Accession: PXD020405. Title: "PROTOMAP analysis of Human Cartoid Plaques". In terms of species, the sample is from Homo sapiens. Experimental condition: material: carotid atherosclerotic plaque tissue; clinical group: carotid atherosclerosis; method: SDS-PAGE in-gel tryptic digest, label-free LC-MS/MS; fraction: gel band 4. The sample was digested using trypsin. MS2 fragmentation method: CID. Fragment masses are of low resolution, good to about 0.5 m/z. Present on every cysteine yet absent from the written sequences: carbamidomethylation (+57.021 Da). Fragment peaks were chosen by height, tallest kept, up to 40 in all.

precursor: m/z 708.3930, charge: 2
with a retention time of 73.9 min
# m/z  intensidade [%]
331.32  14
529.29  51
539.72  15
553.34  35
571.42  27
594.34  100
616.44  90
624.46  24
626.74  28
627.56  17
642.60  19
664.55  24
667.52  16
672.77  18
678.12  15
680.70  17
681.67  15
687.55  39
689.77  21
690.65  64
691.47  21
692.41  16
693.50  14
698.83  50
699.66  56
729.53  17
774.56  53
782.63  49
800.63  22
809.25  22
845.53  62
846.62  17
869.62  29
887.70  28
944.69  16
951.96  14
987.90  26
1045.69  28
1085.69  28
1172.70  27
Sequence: LQMRISAASSVPR [0.90]
Mods: none | Precursor mass error: -0.0 ppm | Explained intensity: 41% | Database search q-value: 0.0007 | Protein's organism: Homo sapiens | Precursor neutral mass: 1414.771 Da | Residues whose order the peaks leave open: L1-R4, A8-S10, V11-R13
What each peak is: 616.44 is y6; 687.55 is y7; 774.56 is y8; 887.70 is y9; 529.29 is b4; 642.60 is b5; 729.53 is b6; 800.63 is b7; 1045.69 is b10; 869.62 is y9-H2O; 624.46 is b5-H2O; 782.63 is b7-H2O; 699.66 is parent-H2O 2+